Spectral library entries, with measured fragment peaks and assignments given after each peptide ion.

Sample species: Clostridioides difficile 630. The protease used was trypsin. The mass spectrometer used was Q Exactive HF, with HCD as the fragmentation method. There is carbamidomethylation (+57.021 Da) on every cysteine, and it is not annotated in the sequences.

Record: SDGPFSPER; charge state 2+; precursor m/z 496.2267
827.374=2.6
789.389=34.0 [y7]
732.365=24.1 [y6]
641.297=8.2
640.294=2.6
635.312=66.2 [y5]
488.246=80.0 [y4]
478.234=9.5
446.266=4.7
408.140=3.7
401.215=55.6 [y3]
398.691=4.0
395.195=2.5 [y7^2+]
384.190=8.4 [y3-NH3]
381.176=10.5
366.686=27.2 [y6^2+]
361.186=2.9
353.183=10.4
344.161=2.6
322.155=13.2
311.136=3.9
305.989=4.2
304.670=3.3
293.125=8.6
269.105=3.2
260.086=2.6 [b3]
256.166=8.3
245.128=4.8
245.077=8.8
233.162=3.8
230.150=2.9
226.120=2.7
224.102=2.9
224.067=2.8
217.135=14.6
216.134=17.3
212.139=3.7
203.066=21.6 [b2]
200.140=11.5
199.182=4.1
198.123=2.8
197.129=2.9
193.110=3.3
191.082=35.1
187.087=3.5
185.092=13.2
175.119=30.7 [y1]
175.072=11.4 [a2]
159.091=15.1
157.061=18.5
155.082=18.3
147.113=13.0
146.129=3.3
143.118=2.9
136.076=100.0
132.081=2.5
130.087=17.0
130.066=4.4
129.102=76.8
127.087=26.8
120.081=19.5 [Imm-F]
119.050=7.7
110.072=25.0
107.050=3.1
Reliability: firm, 99%

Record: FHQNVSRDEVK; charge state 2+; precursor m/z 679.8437
1212.578=7.2 [b10]
1184.560=1.9
1113.508=18.2 [b9]
1085.514=6.7 [a9]
1074.554=61.6 [y9]
1058.552=9.1
1057.532=25.2 [y9-NH3]
1056.549=15.0 [y9-H2O]
1040.511=5.3
1039.517=2.0
1008.483=11.4
984.461=7.4 [b8]
946.489=40.3 [y8]
930.457=1.9
929.466=8.8 [y8-NH3]
928.463=8.4
845.411=13.7
832.454=8.2 [y7]
829.382=4.5
818.401=1.8
801.388=1.9
744.364=12.6
733.386=11.9 [y6]
701.325=1.9
700.334=2.1
671.337=9.8 [precursor-NH3^2+]
662.331=4.4
626.300=5.6 [b5]
611.798=2.0
607.292=2.0
606.312=28.5 [y10^2+]
597.799=5.4 [y10-NH3^2+]
597.307=2.2 [y10-H2O^2+]
588.790=4.6
557.257=17.6 [b9^2+]
543.260=4.2
542.263=4.2
527.236=4.3 [b4]
483.724=4.8
454.240=3.9
413.194=17.1 [b3]
409.156=1.9
396.169=1.9 [b3-NH3]
357.214=4.2 [y3-H2O]
317.192=8.5
285.135=100.0 [b2]
268.108=25.1
266.125=6.9 [int. HQ]
257.139=18.9 [a2]
246.182=13.8 [y2]
246.091=16.3
229.065=2.1
212.119=8.0
210.844=5.4
166.061=19.7
155.092=2.2
147.113=15.6 [y1]
136.076=4.3
130.086=11.3 [y1-NH3]
129.102=12.9 [y1-H2O]
120.081=2.3 [Imm-F]
119.392=2.0
110.072=20.8 [Imm-H]
104.053=7.9
Reliability: firm, 99%

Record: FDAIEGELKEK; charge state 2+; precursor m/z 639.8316
1131.588=13.5 [y10]
1016.564=25.5 [y9]
945.523=26.5 [y8]
870.462=3.2
832.622=2.5
832.442=75.9 [y7]
814.437=19.4 [y7-H2O]
799.419=2.5
706.305=18.0
703.399=48.4 [y6]
686.336=8.9
668.329=3.0
646.381=2.0 [y5]
642.310=14.3
566.298=5.6 [y10^2+]
557.293=7.1 [y10-H2O^2+]
539.285=2.9
520.207=1.8
517.337=14.1 [y4]
508.785=3.5 [y9^2+]
500.234=2.1
473.265=5.9 [y8^2+]
441.200=6.6
429.199=7.3 [int. DAIE]
423.191=3.5
419.231=8.3
411.188=3.3
407.721=2.7 [y7-H2O^2+]
404.249=14.2 [y3]
401.216=11.3
386.239=2.0 [y3-H2O]
365.184=2.3
334.140=73.0 [b3]
332.196=2.4
316.113=10.3 [int. EGE]
305.982=1.9
300.156=7.6 [int. DAI]
298.107=2.0
276.155=8.8 [y2]
263.103=100.0 [b2]
261.160=2.1
258.145=7.1 [y2-H2O]
243.135=7.2 [int. IE]
242.186=7.6 [int. LK]
240.135=6.3
235.108=26.2 [a2]
225.123=3.0 [int. IE-H2O]
219.116=2.2
217.099=12.7
215.139=11.7 [int. IE-CO]
211.046=6.9
199.070=2.0
197.129=5.8
191.118=7.4
187.072=6.1 [int. DA]
185.129=9.0 [int. AI]
159.077=1.9 [int. DA-CO]
157.134=25.3 [int. AI-CO]
147.113=7.0 [y1]
136.076=16.4
130.086=8.3 [y1-NH3]
129.103=36.3 [y1-H2O]
120.081=74.6 [Imm-F]
103.055=1.8
Reliability: firm, 99%

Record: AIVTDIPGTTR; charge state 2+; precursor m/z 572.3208
959.516=46.3 [y9]
941.509=1.9 [y9-H2O]
915.503=1.5
870.433=1.5
860.448=69.1 [y8]
842.463=2.0
816.423=2.2
787.471=1.7
759.401=35.2 [y7]
688.399=4.3
644.373=64.3 [y6]
627.349=1.6 [y6-NH3]
626.359=2.0 [y6-H2O]
589.321=1.8
555.260=3.3
531.289=100.0 [y5]
514.263=10.5 [y5-NH3]
513.279=1.5 [y5-H2O]
500.271=3.9 [b5]
482.263=2.0 [b5-H2O]
471.255=5.6 [y9-H2O^2+]
449.264=1.6
434.237=3.8 [y4]
429.236=1.8 [int. IVTD]
401.247=1.5
401.198=2.0
385.247=1.8 [b4]
367.234=1.7 [b4-H2O]
357.175=3.6 [int. PGTT]
330.167=2.0 [int. TDI]
316.151=17.0 [int. VTD]
305.978=4.0
303.136=1.3
298.139=11.0 [int. VTD-H2O]
284.197=8.9 [b3]
276.167=1.6 [y2]
266.149=3.6 [y5^2+]
261.154=1.8
256.129=1.3 [int. PGT]
239.175=4.3
229.118=2.0 [int. DI]
219.112=1.7
217.082=1.6 [int. TD]
213.159=2.0 [int. IV]
201.124=25.2 [int. VT]
199.108=1.6
199.072=1.6 [int. TD-H2O]
185.165=2.1 [int. IV-CO]
185.129=58.6 [b2]
183.113=4.3 [int. VT-H2O]
181.097=4.8
177.101=2.9
175.119=10.3 [y1]
173.128=10.1 [int. VT-CO]
157.134=84.4 [a2]
147.113=7.8
143.118=1.4
136.076=12.4
130.087=5.2
129.103=12.2
128.108=1.8
120.081=7.5
110.072=5.3
101.072=3.5
Reliability: firm, 99%

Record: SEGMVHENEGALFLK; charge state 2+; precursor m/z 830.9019
1514.700=8.3 [b14]
1401.612=43.6 [b13]
1373.605=12.7
1256.663=22.2 [y11]
1254.543=80.2 [b12]
1237.509=8.0 [b12-NH3]
1226.552=9.2 [a12]
1157.594=100.0 [y10]
1141.457=87.2 [b11]
1124.431=10.0 [b11-NH3]
1113.468=8.6 [a11]
1070.433=15.9
1038.469=8.7
1020.535=60.6 [y9]
1013.402=19.5 [b9]
1011.493=15.3
1002.525=8.4 [y9-H2O]
925.384=8.5
898.401=20.8
891.493=39.5 [y8]
884.356=12.6 [b8]
850.418=6.2
821.891=10.0 [precursor-H2O^2+]
777.446=4.8 [y7]
770.313=24.9 [b7]
751.330=17.1
722.868=31.4 [y13^2+]
648.407=22.5 [y6]
641.271=30.7 [b6]
638.251=12.0
628.840=15.9 [y11^2+]
627.772=4.9 [b12^2+]
613.278=19.3 [a6]
586.315=8.2
579.302=75.3 [y10^2+]
571.233=19.3 [b11^2+]
562.230=9.3 [b11-H2O^2+]
520.352=18.1 [y4]
504.212=10.7 [b5]
486.200=9.1 [b5-H2O]
476.219=8.7 [a5]
428.215=7.6
407.266=48.7 [y3]
405.144=38.8 [b4]
387.131=7.8 [b4-H2O]
377.150=18.1 [a4]
329.145=46.6
306.004=5.9
305.963=6.4
274.103=92.7 [b3]
267.109=9.5 [int. HE]
261.158=8.5 [int. LF]
260.197=56.7 [y2]
242.186=10.8 [y2-H2O]
237.133=9.3 [int. VH]
233.164=11.0 [int. LF-CO]
217.082=18.0 [b2]
189.087=11.3 [a2]
147.113=78.1 [y1]
136.076=7.9
130.087=46.5 [y1-NH3]
129.103=63.9 [y1-H2O]
120.081=98.9 [Imm-F]
110.072=37.6 [Imm-H]
Reliability: firm, 99%